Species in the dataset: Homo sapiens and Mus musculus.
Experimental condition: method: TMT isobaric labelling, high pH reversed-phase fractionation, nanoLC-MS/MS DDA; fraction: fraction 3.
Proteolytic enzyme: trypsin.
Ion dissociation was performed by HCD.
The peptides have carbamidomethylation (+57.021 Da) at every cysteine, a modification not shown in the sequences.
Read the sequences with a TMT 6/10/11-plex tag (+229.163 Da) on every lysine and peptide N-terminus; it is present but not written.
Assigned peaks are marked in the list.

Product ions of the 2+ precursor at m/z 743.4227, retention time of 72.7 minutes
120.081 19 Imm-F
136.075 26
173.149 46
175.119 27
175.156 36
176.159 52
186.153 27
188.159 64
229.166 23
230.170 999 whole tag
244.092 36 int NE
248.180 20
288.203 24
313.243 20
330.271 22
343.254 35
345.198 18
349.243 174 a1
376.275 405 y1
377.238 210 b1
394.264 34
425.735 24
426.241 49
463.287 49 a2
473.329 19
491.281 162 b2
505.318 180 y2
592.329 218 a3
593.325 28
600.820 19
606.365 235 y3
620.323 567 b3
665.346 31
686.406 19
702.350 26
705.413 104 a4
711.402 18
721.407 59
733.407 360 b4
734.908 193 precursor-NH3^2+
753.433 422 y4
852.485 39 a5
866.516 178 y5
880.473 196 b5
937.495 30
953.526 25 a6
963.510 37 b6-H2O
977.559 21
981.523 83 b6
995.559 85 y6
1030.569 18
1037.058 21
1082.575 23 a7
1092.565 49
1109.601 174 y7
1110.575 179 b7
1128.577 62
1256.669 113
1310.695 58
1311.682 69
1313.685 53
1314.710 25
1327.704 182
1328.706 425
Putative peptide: FNEIFTEK
Probability: 99%
Other candidates: none found
Modifications: only the fixed ones
Calculated monoisotopic mass: 1484.8281 Da
Explained intensity: 74%
Backbone bonds with an ion: 7 of 7
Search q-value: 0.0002
Measured neutral mass: 1484.831 Da
Residues the ladder does not order: none